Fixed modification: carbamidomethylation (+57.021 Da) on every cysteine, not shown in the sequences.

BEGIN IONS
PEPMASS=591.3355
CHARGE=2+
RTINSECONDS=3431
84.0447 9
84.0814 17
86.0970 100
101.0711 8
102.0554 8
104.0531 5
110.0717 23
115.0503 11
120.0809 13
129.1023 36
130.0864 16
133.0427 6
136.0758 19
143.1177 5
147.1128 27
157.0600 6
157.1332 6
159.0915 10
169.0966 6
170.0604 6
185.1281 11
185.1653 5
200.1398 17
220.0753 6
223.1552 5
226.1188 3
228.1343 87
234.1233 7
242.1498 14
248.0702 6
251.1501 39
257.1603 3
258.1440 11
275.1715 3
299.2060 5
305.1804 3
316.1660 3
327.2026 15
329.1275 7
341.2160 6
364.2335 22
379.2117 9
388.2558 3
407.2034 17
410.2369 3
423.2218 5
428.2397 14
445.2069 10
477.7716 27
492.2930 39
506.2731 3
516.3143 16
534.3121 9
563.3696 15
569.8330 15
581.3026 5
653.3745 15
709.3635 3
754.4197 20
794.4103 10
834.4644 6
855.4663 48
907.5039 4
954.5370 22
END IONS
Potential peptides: {"(+43.01)-AIVTTHGALQK": "85%"}
Mods: carbamylation on the N-terminus
Formula: C51H88N16O16
Calculated mass: 1180.6564 Da
Error: +0.0 ppm
Share of listed intensity explained: 66%
Bond coverage: 9 of 10
From protein: D-3-phosphoglycerate dehydrogenase (NEMVEDRAFT_v1g170150, A7SFV8)
Assignments: Q-NH3 immonium at 84.0447, K-NH3 immonium at 84.0814, L/I immonium at 86.0970, Q immonium at 101.0711, H immonium at 110.0717, b1 at 115.0503, y1-H2O at 129.1023, y1-NH3 at 130.0864, y1 at 147.1128, int. AL-CO at 157.1332, int. AL at 185.1281, a2 at 200.1398, b2 at 228.1343, int. LQ at 242.1498, y2-H2O at 257.1603, y2-NH3 at 258.1440, y2 at 275.1715, a3 at 299.2060, b3 at 327.2026, int. HGAL at 379.2117, y3 at 388.2558, b4-H2O at 410.2369, y8²⁺ at 428.2397, y9²⁺ at 477.7716, y5 at 516.3143, y10²⁺ at 534.3121, y6 at 653.3745, y7 at 754.4197, b8 at 794.4103, y8 at 855.4663, b9 at 907.5039, y9 at 954.5370

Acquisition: Sample organism: Nematostella vectensis. Proteolysis: trypsin. MS instrument: Q Exactive | fragmentation: HCD.